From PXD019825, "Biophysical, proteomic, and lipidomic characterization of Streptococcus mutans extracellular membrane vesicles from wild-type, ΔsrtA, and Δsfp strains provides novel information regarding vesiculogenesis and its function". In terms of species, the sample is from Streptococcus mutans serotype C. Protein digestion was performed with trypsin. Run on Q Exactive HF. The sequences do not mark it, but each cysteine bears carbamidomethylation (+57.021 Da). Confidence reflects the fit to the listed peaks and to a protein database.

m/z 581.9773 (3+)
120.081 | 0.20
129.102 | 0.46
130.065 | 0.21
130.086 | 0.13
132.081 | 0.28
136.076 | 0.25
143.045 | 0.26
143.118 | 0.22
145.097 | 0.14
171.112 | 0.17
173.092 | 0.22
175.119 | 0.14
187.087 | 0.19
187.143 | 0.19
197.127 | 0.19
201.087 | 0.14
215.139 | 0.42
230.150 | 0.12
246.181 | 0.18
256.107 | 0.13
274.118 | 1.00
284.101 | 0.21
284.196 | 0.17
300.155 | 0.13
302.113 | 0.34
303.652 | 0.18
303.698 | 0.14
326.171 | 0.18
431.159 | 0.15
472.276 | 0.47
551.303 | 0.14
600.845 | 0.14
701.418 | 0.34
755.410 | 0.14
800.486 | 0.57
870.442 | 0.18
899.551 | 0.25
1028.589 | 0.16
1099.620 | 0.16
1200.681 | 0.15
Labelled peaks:
y2 +VK: 246.181
y4 +PE: 472.276
y6 +TK: 701.418
y7 +V: 800.486
y8 +V: 899.551
y9 +E: 1028.589
y11 +TA: 1200.681
y11^2+: 600.845
b2 +DW: 302.113
b3 +E: 431.159
y1-H2O: 129.102
y1-NH3: 130.086
b2-H2O: 284.101
a2: 274.118
int(TA-CO): 145.097
int(TA): 173.092
int(IT-CO): 187.143
int(IT-H2O): 197.127
int(AE): 201.087
int(IT): 215.139
int(TK): 230.150
int(AEV): 300.155
int(PEV): 326.171
Best candidate: DWEITAEVVTKPEVK
ID confidence: 99%
PTMs: none
Precursor mass error: +0.6 ppm
Bond coverage: 9 of 14
Protein: Trigger factor (tig, Q8CWZ6)
Location: 103-117
Neutral mass: 1742.910 Da